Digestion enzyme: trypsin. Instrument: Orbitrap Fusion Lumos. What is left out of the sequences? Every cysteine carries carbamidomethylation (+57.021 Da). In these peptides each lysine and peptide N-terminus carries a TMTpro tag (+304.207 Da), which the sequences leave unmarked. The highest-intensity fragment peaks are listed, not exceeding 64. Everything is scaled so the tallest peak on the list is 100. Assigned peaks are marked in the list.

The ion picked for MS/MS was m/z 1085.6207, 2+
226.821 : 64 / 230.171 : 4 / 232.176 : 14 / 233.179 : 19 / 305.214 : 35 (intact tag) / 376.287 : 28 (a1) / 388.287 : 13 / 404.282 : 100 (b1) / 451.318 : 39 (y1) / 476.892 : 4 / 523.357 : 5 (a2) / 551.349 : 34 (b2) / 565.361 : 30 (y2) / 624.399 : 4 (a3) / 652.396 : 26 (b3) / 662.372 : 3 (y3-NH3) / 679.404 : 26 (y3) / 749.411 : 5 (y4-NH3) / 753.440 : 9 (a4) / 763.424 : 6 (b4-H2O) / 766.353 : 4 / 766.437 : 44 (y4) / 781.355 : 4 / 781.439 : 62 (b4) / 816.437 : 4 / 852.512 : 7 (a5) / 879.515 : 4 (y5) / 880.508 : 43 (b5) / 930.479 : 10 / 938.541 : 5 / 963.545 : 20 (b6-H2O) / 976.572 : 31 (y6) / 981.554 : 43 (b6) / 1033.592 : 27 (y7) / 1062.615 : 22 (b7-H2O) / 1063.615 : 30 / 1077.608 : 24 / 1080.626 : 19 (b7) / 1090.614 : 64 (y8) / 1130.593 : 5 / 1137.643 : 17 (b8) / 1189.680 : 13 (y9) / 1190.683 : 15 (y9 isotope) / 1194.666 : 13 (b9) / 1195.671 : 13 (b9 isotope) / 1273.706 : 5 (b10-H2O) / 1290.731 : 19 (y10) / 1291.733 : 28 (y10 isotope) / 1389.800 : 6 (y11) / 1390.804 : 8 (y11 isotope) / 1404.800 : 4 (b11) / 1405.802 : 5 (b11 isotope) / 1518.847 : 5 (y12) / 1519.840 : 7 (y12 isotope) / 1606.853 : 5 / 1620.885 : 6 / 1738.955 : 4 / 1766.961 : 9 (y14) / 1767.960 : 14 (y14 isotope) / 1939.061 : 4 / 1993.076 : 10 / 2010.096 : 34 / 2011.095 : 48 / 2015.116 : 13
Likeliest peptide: VFTEVTVGGPLSNNK
Reliability: 99%
Modifications: only the fixed ones
Monoisotopic mass: 2169.2291 Da
Precursor error: -1.0 ppm
Share of listed intensity explained: 74%
Backbone bonds with an ion: 14 of 14
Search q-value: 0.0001